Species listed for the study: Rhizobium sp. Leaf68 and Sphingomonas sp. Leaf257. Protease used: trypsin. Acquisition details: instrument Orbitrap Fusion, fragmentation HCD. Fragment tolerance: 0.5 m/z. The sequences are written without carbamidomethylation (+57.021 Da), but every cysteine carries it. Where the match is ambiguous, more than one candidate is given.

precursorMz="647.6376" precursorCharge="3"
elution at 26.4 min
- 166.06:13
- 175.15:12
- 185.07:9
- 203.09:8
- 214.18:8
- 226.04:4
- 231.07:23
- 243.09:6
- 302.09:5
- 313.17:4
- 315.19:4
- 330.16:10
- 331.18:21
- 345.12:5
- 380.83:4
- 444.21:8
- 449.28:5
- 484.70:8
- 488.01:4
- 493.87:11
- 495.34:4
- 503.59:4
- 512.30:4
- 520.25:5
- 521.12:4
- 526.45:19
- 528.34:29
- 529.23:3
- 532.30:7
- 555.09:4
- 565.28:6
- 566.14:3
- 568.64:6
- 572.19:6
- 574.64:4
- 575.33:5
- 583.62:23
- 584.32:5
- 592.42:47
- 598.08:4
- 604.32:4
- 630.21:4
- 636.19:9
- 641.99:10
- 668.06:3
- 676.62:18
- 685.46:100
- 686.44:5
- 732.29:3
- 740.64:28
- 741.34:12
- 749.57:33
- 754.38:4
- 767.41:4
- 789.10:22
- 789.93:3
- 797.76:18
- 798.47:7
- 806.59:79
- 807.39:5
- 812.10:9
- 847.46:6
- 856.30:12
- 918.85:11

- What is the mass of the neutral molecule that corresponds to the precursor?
  Evaluating 3 × (m/z − 1.00728) gives 1939.891 Da.

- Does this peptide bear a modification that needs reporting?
  No, nothing to report.

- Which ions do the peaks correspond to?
  175.15: y1
331.18: y2
449.28: y8++
528.34: y10++
592.42: y11++
685.46: y12++
749.57: y13++
806.59: y14++
856.30: y15++
231.07: b2
330.16: b3
444.21: b4
572.19: b5
741.34: b6-NH3
203.09: a2
302.09: a3
166.06: y2++ or b3++
641.99: precursor-H2O+++

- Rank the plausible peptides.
  1) DDVNQWQSAHAAATDRR (prob. 0.99)